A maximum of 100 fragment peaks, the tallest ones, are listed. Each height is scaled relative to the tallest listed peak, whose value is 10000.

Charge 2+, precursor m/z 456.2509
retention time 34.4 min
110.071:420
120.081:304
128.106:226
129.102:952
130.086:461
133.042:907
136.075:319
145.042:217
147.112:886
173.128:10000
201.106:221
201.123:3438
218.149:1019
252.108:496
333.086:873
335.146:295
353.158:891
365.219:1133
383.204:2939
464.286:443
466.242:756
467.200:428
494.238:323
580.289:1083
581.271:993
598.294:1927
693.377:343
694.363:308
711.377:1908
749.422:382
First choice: SLENHLAK - good
Modifications: none
Calculated monoisotopic mass: 910.4872 Da
Precursor mass error: +0.0 ppm
Matched intensity: 70%
Cleavages seen: 4 of 7
From protein: Zinc finger and BTB domain containing 41 (ZBTB41, A0A8P0ND89)
Order not shown by the fragments: S1-L2, E3-H5
Matched peaks: 110.071 imm(H), 129.102 y1-18, 130.086 y1-17, 147.112 y1, 173.128 a2, 201.123 b2, 218.149 y2, 252.108 internal NH, 383.204 b7^2, 494.238 internal LENH, 581.271 b5, 693.377 y6-18, 694.363 b6, 711.377 y6
Likely also present: C[Carbamidomethyl]GDLVFAK [z=2] - 333.086 b3, 365.219 y3, 464.286 y4, 749.422 y7

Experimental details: The sample analysed here came from Canis lupus familiaris. Conditions of this sample: strain: MDCK; material: small extracellular vesicles (100,000 g pellet) from conditioned medium; medium: culture medium without fetal bovine serum. Peptides were generated by digestion with trypsin. Instrument for these spectra: Q Exactive.